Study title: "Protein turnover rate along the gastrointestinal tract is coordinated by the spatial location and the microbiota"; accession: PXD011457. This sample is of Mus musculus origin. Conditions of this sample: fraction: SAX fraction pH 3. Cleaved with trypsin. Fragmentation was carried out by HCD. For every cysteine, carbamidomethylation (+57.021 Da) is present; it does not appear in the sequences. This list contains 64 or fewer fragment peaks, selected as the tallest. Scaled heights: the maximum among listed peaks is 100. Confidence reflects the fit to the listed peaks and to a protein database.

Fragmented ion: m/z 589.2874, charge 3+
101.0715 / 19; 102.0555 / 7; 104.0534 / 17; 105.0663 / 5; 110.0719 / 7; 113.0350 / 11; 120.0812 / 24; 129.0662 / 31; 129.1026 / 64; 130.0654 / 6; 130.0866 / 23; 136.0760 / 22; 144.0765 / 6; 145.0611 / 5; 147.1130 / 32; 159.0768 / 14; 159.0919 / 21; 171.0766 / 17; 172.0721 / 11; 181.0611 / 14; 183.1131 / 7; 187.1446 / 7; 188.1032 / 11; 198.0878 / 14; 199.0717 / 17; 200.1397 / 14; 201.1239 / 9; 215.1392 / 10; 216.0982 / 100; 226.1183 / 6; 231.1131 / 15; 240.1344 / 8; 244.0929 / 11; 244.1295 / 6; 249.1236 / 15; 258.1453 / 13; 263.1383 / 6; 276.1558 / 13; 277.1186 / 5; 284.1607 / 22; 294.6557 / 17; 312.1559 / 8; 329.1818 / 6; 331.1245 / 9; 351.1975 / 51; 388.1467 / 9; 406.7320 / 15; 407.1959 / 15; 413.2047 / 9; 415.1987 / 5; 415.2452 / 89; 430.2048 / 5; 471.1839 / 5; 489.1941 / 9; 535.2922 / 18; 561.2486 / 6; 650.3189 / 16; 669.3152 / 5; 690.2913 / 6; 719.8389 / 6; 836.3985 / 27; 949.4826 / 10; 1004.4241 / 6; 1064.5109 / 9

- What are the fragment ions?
  101.07 Q immonium, 102.06 E immonium, 104.05 M immonium, 129.10 y1-H2O, 130.09 y1-NH3, 147.11 y1, 159.09 W immonium, 188.10 a2, 198.09 b2-H2O, 199.07 b2-NH3, 216.10 b2, 258.15 y2-H2O, 276.16 y2, 312.16 b3-NH3, 329.18 b3, 331.12 internal SQD, 388.15 internal GSQD, 407.20 y3, 413.20 b4-NH3, 415.20 internal DIW, 535.29 y4, 561.25 internal WDKM, 650.32 y5, 836.40 y6, 949.48 y7, 1064.51 y8

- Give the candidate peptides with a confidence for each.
  1. TNITGSQDIWDKMEK: 99%